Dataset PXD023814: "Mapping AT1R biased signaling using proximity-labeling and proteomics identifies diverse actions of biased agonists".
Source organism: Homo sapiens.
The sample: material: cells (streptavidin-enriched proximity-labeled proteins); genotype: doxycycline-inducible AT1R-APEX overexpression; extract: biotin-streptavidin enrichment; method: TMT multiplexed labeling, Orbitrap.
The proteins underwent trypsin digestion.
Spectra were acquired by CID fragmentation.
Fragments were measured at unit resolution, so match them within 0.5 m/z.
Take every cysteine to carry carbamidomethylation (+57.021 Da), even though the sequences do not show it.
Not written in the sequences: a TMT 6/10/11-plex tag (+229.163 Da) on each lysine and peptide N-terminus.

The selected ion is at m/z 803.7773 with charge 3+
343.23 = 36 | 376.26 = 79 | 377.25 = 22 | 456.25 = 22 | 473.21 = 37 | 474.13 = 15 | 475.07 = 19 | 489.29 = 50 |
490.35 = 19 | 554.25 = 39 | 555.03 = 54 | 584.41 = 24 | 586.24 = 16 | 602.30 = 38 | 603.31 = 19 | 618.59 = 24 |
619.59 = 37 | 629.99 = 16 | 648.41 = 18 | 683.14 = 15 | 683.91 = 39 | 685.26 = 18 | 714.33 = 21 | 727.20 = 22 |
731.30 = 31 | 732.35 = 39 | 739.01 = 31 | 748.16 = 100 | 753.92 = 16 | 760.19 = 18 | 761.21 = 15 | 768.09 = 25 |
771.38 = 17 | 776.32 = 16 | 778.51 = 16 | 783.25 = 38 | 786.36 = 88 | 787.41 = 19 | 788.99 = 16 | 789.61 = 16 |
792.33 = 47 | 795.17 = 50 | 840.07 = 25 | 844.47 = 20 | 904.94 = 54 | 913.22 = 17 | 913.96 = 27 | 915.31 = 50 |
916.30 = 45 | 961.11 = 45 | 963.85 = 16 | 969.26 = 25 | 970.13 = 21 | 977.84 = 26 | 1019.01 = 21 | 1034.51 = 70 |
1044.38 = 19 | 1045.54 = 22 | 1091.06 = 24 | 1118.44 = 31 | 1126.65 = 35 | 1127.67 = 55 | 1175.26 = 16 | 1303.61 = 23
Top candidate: unassigned
Observed mass: 2408.310 Da